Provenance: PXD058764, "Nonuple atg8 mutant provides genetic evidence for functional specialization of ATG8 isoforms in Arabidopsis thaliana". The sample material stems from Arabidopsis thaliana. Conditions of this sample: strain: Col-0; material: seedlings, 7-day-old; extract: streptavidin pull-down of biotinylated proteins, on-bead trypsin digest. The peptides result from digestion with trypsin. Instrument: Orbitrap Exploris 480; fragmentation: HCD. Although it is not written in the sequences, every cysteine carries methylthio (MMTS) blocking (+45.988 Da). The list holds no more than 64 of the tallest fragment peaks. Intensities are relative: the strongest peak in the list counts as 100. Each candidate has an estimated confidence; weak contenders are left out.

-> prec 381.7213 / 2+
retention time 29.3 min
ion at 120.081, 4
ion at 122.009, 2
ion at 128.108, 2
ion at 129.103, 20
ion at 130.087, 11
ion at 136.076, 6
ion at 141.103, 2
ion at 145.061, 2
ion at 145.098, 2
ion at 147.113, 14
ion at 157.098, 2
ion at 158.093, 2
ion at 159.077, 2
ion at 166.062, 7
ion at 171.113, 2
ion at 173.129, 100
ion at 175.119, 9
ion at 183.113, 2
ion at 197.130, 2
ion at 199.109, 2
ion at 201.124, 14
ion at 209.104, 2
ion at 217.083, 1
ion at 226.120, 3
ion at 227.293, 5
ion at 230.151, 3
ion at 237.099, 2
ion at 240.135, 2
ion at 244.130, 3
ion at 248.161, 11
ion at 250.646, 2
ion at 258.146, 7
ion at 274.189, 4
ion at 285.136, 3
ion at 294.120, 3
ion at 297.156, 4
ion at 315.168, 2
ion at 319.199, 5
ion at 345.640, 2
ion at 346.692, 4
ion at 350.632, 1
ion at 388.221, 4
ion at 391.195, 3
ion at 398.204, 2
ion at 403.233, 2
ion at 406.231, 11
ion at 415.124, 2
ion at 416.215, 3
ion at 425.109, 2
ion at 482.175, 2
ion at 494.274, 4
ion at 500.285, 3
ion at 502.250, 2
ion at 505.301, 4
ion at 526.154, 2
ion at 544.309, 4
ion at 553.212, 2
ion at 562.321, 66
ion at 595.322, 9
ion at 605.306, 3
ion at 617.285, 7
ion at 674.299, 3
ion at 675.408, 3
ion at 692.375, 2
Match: SLGVSATK
Chance of being right: 0.99
Theoretical neutral mass: 761.4283 Da; Precursor error: -0.4 ppm; Intensity explained: 70%; Backbone bonds with an ion: 7 of 7; Measured neutral mass: 761.428 Da; Cleavage: one end was not made by the enzyme; Residues whose order the peaks leave open: none
Fragment annotation:
129.103: y1-H2O
130.087: y1-NH3
147.113: y1
157.098: internal GV
159.077: internal SA
171.113: internal LG
173.129: a2
183.113: b2-H2O
201.124: b2
226.120: internal GVS-H2O
230.151: a3
240.135: b3-H2O
244.130: internal GVS
248.161: y2
258.146: b3
315.168: internal GVSA
319.199: y3
388.221: y4-H2O
406.231: y4
505.301: y5
544.309: y6-H2O
562.321: y6
675.408: y7